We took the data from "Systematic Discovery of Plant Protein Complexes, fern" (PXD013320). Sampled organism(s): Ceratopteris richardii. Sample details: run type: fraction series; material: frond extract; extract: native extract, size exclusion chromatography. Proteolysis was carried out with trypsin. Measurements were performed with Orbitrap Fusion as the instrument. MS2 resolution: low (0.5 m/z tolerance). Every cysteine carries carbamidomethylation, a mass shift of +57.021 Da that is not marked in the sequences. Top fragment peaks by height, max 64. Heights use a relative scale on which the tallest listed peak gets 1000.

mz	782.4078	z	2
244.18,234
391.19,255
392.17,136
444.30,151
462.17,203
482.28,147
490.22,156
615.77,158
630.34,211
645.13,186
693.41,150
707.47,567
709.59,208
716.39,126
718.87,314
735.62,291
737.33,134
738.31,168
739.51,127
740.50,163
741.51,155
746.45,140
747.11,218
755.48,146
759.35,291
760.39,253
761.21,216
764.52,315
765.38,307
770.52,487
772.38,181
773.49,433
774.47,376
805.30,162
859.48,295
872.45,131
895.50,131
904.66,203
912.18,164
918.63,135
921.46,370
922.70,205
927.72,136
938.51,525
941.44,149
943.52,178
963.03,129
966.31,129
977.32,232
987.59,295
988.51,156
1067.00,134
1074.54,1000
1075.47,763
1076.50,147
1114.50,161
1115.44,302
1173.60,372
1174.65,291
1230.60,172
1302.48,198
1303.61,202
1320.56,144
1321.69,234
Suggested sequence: WGFVSDIESVSIPK (0.99)
Formula: C73H110N16O22; Monoisotopic mass: 1562.7981 Da; Precursor mass error: +1.9 ppm; Explained intensity: 34%; From protein: Uncharacterized protein (KP509_24G058200, A0A8T2RV62); Protein's organism: Ceratopteris richardii
Labelled peaks: y2 or b2 at 244.18, b3 at 391.19, y4 at 444.30, a4 at 462.17, b4 at 490.22, y6 at 630.34, y7 at 759.35, prec-H2O²⁺ at 773.49, b7 at 805.30, y8 at 872.45, y9 at 987.59, y9 iso1 at 988.51, y10 at 1074.54, y10 iso1 at 1075.47, y11 at 1173.60, y11 iso1 at 1174.65, b12 at 1320.56